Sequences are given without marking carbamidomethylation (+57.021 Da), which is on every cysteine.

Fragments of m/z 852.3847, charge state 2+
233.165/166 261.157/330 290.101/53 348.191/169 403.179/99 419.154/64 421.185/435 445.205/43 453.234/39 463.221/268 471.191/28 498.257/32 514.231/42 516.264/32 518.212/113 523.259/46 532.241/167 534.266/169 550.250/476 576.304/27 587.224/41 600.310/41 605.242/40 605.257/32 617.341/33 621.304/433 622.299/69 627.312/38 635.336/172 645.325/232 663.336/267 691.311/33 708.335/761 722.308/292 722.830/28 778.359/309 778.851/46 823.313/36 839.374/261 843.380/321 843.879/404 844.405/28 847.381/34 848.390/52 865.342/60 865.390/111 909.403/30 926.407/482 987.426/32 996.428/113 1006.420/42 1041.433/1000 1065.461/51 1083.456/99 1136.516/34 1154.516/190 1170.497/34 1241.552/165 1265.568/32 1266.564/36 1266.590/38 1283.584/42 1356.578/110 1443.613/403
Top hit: FISDSIDSMSSLCNK
Confidence in the match: 0.99
Modified residues: only the fixed ones | Elemental formula: C70H114N18O27S2 | Calculated mass: 1702.7542 Da | Precursor error: +0.4 ppm | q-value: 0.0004 | From protein: Family 17 glucosidase (DAPK24_011170, A0AAV5R0K2) | Residues whose order the peaks leave open: N14-K15
Ion assignments: 421.185 [y3] | 534.266 [y4] | 621.304 [y5] | 708.335 [y6] | 839.374 [y7] | 926.407 [y8] | 1041.433 [y9] | 1154.516 [y10] | 1241.552 [y11] | 1356.578 [y12] | 722.308 [y13²⁺] | 778.851 [y14²⁺] | 261.157 [b2] | 348.191 [b3] | 463.221 [b4] | 550.250 [b5] | 663.336 [b6] | 778.359 [b7] | 865.390 [b8] | 996.428 [b9] | 1083.456 [b10] | 1170.497 [b11] | 1283.584 [b12] | 1443.613 [b13] | 691.311 [y6-NH3] | 1136.516 [y10-H2O] | 445.205 [b4-H2O] | 532.241 [b5-H2O] | 645.325 [b6-H2O] | 847.381 [b8-H2O] | 1065.461 [b10-H2O] | 1265.568 [b12-H2O] | 233.165 [a2] | 635.336 [a6] | 843.380 [precursor-H2O²⁺] | 843.879 [precursor-NH3²⁺] | 290.101 [int. SDS] | 403.179 [int. ISDS] | 1266.564 [b12-H2O+i]

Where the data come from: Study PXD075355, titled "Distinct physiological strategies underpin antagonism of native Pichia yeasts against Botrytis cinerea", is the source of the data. The study's record names Pichia kudriavzevii and Pichia kluyveri. Sample details: material: cells from culture; treatment: mono-culture. Protease used: trypsin. Data acquired on timsTOF Pro.